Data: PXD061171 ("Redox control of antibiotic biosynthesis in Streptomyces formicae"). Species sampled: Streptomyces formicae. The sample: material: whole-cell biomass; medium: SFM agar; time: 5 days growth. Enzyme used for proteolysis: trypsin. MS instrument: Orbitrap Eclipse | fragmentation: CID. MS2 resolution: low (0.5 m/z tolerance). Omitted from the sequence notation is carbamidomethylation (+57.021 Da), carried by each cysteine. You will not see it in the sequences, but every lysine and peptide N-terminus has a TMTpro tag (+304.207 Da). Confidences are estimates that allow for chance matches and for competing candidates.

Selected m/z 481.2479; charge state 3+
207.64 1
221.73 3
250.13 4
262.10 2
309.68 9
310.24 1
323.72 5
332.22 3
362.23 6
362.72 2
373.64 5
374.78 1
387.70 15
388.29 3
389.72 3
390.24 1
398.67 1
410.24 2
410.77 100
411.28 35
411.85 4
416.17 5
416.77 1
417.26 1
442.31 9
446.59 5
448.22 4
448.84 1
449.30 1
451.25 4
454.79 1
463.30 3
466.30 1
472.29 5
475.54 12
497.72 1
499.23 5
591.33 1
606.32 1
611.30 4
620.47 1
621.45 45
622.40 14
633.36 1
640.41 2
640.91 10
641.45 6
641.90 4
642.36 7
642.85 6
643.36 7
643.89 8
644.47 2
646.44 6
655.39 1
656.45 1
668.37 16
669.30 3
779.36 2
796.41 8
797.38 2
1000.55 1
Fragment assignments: 221.73 -> b1++ | 323.72 -> b3++ | 387.70 -> b4++ | 389.72 -> y6-H2O++ | 416.17 -> b5++ | 442.31 -> b1+ | 448.22 -> y3+ | 463.30 -> y7-H2O++ | 472.29 -> y7++ | 475.54 -> prec-H2O+++ | 499.23 -> b2+ | 611.30 -> y4+ | 646.44 -> b3+ | 668.37 -> y5+ | 669.30 -> y5+ 13C | 796.41 -> y6+ | 797.38 -> y6+ 13C
Matches:
1. HGFQGYWSR | very strong
Chemical formula: C61[13C]7H93N17[15N]2O16 | Cleavages seen: 6 of 8 | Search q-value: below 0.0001